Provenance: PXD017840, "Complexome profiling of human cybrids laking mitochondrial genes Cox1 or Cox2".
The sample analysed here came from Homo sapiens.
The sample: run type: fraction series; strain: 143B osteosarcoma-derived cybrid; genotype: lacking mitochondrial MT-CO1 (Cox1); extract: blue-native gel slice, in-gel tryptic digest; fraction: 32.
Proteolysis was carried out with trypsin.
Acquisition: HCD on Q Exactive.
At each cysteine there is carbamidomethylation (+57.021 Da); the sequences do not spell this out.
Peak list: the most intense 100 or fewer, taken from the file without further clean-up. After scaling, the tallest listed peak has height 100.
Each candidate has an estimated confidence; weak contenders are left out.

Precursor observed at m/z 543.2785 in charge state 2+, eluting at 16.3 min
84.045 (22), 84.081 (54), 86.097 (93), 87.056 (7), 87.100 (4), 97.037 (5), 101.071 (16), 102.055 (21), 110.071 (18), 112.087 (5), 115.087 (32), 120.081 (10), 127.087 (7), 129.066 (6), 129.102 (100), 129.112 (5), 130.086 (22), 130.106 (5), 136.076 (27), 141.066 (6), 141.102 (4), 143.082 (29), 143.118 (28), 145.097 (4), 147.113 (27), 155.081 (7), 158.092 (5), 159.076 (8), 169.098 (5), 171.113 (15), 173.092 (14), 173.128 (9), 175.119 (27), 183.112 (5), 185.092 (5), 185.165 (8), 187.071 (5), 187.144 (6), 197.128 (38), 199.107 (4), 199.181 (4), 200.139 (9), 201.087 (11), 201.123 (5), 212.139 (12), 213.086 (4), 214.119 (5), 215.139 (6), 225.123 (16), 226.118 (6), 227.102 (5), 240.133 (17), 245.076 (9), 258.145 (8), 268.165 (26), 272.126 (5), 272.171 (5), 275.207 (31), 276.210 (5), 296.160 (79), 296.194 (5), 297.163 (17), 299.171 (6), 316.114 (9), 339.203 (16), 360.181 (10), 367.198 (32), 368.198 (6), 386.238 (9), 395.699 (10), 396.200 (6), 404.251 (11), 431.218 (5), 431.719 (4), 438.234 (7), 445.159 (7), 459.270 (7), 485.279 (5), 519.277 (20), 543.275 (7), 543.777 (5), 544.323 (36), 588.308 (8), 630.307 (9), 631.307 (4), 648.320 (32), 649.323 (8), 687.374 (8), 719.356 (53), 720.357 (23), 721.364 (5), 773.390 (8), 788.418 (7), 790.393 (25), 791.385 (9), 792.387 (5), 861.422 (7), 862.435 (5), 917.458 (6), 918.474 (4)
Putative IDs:
  [Gln->pyro-Glu]-QLAAAEDEKK, probability 99%
Calculated mass: 1084.5401 Da; Explained intensity: 71%; Bonds covered: 8 of 9; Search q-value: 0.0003; Neutral mass: 1084.542 Da
Matched peaks: 147.11: y1, 275.21: y2, 404.25: y3, 519.28: y4, 648.32: y5, 719.36: y6, 360.18: y6++, 790.39: y7, 395.70: y7++, 861.42: y8, 431.22: y8++, 225.12: b2, 296.16: b3, 367.20: b4, 438.23: b5, 129.10: y1-H2O, 130.09: y1-NH3, 386.24: y3-H2O, 630.31: y5-H2O, 84.05: a1, 197.13: a2, 268.17: a3, 339.20: a4, 543.28: precursor++, 115.09: internal-AA-CO, 143.08: internal-AA, 173.09: internal-AE-CO, 201.09: internal-AE, 214.12: internal-AAA, 240.13: internal-EK-H2O, 245.08: internal-ED, 258.15: internal-EK, 272.13: internal-AAE, 316.11: internal-AED, 445.16: internal-AEDE, 84.08: immonium K-NH3, 86.10: immonium L/I, 101.07: immonium Q, 102.06: immonium E, 87.10: immonium L/I 13C, 130.11: y1-H2O 13C, 276.21: y2 13C, 297.16: b3 13C, 368.20: b4 13C, 396.20: y7++ 13C, 431.72: y8++ 13C, 543.78: precursor++ 13C, 631.31: y5-H2O 13C, 649.32: y5 13C, 720.36: y6 13C, 721.36: y6 13C2